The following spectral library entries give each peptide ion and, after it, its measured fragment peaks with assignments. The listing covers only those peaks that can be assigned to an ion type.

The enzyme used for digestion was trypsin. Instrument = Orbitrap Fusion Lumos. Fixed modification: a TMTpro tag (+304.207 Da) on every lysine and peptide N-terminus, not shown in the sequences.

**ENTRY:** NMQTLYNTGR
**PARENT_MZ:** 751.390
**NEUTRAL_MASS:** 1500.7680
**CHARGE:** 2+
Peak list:
- 215.113 / 19% (y(2)-NH3)
- 305.214 / 74% (tag ion)
- 333.186 / 26% (y(3))
- 419.258 / 73% (b(1))
- 447.229 / 33% (y(4))
- 522.303 / 21% (a(2))
- 550.298 / 35% (b(2))
- 610.292 / 43% (y(5))
- 678.359 / 46% (b(3))
- 723.374 / 30% (y(6))
- 742.881 / 61% (parent-NH3^2)
- 761.393 / 37% (b(4)-H2O)
- 779.403 / 100% (b(4))
- 824.426 / 33% (y(7))
- 892.488 / 67% (b(5))
- 952.477 / 64% (y(8))
- 1055.552 / 42% (b(6))
- 1083.526 / 77% (y(9))
- 1169.594 / 25% (b(7))
Conf.: 99%